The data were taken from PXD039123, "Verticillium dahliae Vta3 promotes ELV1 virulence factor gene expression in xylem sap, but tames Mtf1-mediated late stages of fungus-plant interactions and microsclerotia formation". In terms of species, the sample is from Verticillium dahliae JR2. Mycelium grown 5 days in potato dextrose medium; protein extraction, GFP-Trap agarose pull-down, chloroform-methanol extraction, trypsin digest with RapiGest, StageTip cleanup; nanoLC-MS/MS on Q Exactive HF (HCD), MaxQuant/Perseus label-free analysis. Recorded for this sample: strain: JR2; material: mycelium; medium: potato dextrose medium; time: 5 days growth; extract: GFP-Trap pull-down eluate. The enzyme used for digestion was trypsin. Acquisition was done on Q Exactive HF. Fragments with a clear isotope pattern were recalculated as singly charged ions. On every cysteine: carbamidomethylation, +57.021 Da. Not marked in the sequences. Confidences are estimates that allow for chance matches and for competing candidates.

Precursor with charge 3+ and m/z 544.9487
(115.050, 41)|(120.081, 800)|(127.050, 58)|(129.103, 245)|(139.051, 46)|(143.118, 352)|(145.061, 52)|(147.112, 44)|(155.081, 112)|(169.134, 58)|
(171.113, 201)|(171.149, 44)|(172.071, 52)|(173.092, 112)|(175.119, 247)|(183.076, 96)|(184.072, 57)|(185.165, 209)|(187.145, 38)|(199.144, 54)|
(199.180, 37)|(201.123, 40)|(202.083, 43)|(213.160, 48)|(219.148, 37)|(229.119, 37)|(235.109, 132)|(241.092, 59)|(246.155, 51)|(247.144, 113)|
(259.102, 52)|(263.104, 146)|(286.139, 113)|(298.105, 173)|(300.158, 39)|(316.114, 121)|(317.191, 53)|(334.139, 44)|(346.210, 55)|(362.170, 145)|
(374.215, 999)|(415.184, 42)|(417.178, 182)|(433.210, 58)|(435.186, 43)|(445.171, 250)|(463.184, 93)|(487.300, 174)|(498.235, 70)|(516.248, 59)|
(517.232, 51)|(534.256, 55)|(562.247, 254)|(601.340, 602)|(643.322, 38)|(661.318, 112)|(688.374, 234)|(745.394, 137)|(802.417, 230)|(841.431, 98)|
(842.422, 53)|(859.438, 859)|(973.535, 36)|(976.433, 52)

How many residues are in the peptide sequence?
The peptide is 18 residues long.

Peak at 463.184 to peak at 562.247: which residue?
The interval measures 99.063 and matches valine (V), residue mass 99.068.

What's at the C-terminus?
R, arginine.

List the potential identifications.
EADFVVIGGGSGGLGAAR
Probability: 99%

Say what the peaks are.
y1 175.12; y2 246.16; y3 317.19; y4 374.22; y5 487.30; y7 601.34; y8 688.37; y9 745.39; y10 802.42; y11 859.44; b3 316.11; b4 463.18; b5 562.25; b6 661.32; y11-H2O 841.43; b2-H2O 183.08; b3-H2O 298.11; b4-H2O 445.17; a2 173.09; a4 435.19; a5 534.26; int(GG) 115.05; int(GS-H2O) 127.05; int(IG-CO) 143.12; int(GS) 145.06; int(IG) 171.11; int(VV-CO) 171.15; int(GGG) 172.07; int(GGS-H2O) 184.07; int(VI-CO) 185.17; int(VV) 199.14; int(GGS) 202.08; int(VI) 213.16; int(FV-CO) 219.15; int(DF-CO) 235.11; int(FV) 247.14; int(GGGS) 259.10; int(DF) 263.10; int(ADF) 334.14; int(FVV) 346.21; int(DFV) 362.17; int(ADFV) 433.21; imm. F 120.08

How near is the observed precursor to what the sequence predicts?
Theoretical m/z 544.9495; mass error -1.5 ppm.